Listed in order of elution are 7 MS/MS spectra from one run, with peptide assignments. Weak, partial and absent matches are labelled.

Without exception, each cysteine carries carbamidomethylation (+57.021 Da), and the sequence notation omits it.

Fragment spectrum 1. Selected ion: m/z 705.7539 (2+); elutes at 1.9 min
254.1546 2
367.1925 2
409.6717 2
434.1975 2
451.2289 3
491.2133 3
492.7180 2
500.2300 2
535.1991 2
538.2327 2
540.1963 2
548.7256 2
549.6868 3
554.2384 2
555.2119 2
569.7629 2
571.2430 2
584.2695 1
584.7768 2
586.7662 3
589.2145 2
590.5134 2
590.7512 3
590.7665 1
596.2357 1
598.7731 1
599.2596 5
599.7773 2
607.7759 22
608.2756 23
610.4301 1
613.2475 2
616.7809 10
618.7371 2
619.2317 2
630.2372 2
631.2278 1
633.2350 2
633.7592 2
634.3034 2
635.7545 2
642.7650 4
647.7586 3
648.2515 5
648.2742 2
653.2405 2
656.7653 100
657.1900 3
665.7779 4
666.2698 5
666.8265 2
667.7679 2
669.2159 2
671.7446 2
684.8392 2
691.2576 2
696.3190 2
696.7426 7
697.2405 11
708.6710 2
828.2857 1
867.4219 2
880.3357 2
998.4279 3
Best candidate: not identified

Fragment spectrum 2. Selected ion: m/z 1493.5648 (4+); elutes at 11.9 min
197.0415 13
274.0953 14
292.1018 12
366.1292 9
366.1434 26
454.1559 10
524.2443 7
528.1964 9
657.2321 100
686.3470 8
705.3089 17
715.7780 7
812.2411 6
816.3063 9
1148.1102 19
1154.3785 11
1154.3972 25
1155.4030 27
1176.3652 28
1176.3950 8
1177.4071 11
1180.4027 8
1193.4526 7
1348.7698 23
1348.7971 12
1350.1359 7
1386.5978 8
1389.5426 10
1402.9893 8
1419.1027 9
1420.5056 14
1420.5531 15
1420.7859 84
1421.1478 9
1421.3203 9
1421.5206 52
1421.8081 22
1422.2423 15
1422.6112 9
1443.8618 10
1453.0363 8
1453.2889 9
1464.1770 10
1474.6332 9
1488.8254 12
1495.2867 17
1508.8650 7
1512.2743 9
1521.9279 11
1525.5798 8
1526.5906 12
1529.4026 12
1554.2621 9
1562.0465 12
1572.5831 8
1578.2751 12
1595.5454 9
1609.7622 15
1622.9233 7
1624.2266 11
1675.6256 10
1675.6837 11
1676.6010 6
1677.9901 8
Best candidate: not identified

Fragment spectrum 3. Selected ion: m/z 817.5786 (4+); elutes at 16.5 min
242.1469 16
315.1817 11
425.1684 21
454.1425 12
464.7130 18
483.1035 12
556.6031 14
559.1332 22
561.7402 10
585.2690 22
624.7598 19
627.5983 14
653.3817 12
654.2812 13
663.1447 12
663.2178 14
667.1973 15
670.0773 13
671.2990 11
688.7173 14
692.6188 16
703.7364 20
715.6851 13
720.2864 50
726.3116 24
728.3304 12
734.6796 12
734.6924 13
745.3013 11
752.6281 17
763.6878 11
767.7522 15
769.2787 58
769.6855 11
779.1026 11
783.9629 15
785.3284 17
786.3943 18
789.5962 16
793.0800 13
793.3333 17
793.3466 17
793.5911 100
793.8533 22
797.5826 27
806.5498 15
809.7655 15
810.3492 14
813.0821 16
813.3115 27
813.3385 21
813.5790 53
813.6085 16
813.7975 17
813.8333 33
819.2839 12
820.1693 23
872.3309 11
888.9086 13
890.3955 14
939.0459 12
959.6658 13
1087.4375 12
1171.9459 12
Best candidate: no confident match

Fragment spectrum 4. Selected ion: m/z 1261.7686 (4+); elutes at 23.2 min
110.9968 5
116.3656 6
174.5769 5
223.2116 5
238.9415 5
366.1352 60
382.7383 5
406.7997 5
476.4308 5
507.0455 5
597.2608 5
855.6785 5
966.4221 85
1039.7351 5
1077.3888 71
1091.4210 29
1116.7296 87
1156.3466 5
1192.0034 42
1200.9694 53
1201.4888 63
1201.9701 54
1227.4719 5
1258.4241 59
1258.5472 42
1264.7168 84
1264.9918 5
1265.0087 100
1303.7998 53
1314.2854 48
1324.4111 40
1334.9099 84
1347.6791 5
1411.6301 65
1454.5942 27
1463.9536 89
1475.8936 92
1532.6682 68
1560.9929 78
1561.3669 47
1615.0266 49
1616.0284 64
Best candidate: none found

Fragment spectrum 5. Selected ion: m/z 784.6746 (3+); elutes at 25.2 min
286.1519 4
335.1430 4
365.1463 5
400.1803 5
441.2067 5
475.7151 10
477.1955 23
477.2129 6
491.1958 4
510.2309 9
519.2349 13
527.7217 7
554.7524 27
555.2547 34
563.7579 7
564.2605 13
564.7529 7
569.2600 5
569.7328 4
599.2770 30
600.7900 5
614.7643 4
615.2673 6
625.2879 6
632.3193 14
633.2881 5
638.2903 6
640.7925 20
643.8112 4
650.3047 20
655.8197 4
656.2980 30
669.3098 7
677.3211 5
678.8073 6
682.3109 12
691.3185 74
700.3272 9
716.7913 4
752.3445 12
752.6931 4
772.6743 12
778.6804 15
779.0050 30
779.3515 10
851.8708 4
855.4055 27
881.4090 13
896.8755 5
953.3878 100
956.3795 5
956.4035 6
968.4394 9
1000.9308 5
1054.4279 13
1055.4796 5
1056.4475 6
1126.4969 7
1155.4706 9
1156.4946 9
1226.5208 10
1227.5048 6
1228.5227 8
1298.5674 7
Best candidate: no confident match

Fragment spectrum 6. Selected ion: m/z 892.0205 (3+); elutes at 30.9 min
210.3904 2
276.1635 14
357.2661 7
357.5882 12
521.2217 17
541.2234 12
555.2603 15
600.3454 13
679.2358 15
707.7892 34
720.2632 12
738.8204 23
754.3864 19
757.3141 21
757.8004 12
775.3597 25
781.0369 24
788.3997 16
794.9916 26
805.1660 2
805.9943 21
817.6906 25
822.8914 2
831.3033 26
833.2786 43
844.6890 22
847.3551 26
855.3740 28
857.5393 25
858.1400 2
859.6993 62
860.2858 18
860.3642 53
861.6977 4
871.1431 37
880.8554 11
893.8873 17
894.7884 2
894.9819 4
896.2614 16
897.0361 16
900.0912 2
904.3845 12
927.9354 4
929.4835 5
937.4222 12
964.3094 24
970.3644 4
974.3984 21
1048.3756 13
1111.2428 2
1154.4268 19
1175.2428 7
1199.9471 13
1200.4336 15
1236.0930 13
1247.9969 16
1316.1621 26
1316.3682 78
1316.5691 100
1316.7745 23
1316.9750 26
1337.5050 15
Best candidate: no confident match

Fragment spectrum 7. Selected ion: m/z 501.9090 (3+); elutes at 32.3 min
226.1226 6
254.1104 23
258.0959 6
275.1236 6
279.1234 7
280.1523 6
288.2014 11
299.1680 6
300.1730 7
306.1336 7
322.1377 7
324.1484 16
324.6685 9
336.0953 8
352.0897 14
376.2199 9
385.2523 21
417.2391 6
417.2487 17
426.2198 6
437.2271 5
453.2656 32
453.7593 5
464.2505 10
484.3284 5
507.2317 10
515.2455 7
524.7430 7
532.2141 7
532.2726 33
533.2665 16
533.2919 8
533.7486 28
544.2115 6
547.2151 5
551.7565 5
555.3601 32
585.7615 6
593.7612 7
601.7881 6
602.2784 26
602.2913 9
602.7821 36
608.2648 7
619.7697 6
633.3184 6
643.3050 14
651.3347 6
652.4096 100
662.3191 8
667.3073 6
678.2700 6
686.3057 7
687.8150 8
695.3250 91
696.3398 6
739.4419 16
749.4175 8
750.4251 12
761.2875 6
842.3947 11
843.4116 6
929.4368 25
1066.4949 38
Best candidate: unidentified

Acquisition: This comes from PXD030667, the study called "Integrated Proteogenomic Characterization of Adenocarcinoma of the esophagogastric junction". Sample origin: Homo sapiens. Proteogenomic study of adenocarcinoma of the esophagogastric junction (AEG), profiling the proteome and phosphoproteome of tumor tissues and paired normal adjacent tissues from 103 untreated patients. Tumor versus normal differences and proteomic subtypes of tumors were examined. Protease: trypsin. Instrument | autoflex.